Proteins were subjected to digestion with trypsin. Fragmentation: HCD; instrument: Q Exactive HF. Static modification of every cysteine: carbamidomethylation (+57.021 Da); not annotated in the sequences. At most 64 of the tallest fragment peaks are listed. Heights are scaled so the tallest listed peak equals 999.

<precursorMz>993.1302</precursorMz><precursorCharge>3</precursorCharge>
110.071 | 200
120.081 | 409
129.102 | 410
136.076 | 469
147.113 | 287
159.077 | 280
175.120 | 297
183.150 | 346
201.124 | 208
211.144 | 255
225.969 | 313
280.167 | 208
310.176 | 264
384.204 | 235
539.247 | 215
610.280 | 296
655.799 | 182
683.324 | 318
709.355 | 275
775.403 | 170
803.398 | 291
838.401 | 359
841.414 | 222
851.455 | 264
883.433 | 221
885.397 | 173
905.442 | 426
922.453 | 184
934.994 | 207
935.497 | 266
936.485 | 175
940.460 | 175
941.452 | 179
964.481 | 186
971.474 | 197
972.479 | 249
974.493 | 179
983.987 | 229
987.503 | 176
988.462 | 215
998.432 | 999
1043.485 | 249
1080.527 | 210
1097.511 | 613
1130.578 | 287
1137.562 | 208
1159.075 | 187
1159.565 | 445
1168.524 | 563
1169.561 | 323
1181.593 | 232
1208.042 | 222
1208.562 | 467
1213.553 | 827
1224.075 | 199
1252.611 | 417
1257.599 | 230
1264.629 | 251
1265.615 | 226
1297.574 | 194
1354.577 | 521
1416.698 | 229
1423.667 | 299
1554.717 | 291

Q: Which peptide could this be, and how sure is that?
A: SASN[Deamidated]GIPYHGEVPISLGEAVCEVANDYK, probability 90%

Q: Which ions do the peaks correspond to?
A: [(110.071, "immonium H"), (129.102, "y1-H2O"), (136.076, "immonium Y"), (147.113, "y1"), (159.077, "b2"), (183.150, "int IP-CO"), (201.124, "int IS"), (211.144, "int IP"), (310.176, "y2"), (539.247, "y4"), (610.280, "y5"), (655.799, "b13^2+"), (709.355, "y6"), (803.398, "b16-H2O^2+"), (838.401, "y7"), (905.442, "b18^2+"), (988.462, "y18-NH3^2+"), (998.432, "y8"), (1097.511, "y9"), (1168.524, "y10"), (1213.553, "b12"), (1224.075, "y22^2+"), (1297.574, "y11"), (1354.577, "y12"), (1423.667, "b14"), (1554.717, "y14")]

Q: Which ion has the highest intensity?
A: That peak, m/z 998.432, is y8: the last 8 residues (CEVANDYK), charge 1+.